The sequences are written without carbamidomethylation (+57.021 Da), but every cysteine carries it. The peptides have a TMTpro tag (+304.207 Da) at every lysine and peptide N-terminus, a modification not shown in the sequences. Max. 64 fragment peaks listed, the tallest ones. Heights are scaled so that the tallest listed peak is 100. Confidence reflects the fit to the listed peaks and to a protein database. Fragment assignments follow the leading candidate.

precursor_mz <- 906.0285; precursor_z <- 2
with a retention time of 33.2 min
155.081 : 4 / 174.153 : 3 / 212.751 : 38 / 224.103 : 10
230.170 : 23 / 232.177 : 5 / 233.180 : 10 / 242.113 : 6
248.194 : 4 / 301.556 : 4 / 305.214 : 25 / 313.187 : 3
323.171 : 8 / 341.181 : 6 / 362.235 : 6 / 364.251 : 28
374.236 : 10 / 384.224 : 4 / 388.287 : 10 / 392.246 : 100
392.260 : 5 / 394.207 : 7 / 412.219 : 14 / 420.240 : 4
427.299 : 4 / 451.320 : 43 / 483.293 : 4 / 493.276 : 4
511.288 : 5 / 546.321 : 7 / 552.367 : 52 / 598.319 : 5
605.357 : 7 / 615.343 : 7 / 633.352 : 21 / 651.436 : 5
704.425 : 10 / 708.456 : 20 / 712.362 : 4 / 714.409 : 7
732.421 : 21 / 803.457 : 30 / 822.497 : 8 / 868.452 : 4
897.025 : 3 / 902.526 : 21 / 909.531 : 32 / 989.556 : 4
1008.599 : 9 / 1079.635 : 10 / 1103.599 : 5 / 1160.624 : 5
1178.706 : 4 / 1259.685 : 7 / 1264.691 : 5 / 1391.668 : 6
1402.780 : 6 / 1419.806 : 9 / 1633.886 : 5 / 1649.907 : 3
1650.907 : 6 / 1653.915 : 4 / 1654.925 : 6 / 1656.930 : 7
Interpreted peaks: 155.08 [PG internal] | 224.10 [PGS-H2O internal] | 242.11 [PGS internal] | 305.21 [intact tag] | 341.18 [PGSV internal] | 364.25 [a1+] | 392.25 [b1+] | 412.22 [PGSVA internal] | 451.32 [y1+] | 511.29 [PGSVAV internal] | 546.32 [b3+] | 552.37 [y2+] | 605.36 [a4+] | 615.34 [b4-H2O+] | 633.35 [b4+] | 651.44 [y3+] | 704.43 [a5+] | 708.46 [y4+] | 714.41 [b5-H2O+] | 732.42 [b5+] | 803.46 [b6+] | 822.50 [y5+] | 897.03 [prec-H2O++] | 902.53 [b7+] | 909.53 [y6+] | 989.56 [b8+] | 1008.60 [y7+] | 1079.64 [y8+] | 1103.60 [b9+] | 1160.62 [b10+] | 1178.71 [y9+] | 1259.69 [b11+] | 1402.78 [y12-NH3+] | 1419.81 [y12+]
Candidate sequences:
* SPGSVAVSNGVTK (almost certain, 99%)
PTMs: only the fixed ones | Bonds covered: 11 of 12 | Protein: SEC23-interacting protein (Sec23ip, A6IA18) | Precursor neutral mass: 1810.042 Da

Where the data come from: This sample is of Rattus norvegicus origin. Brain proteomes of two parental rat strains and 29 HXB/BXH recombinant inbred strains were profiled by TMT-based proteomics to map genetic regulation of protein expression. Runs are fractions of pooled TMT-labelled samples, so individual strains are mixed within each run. Sample conditions: material: whole brain. The protease here was trypsin. Mass spectrometer Orbitrap Fusion, fragmentation HCD.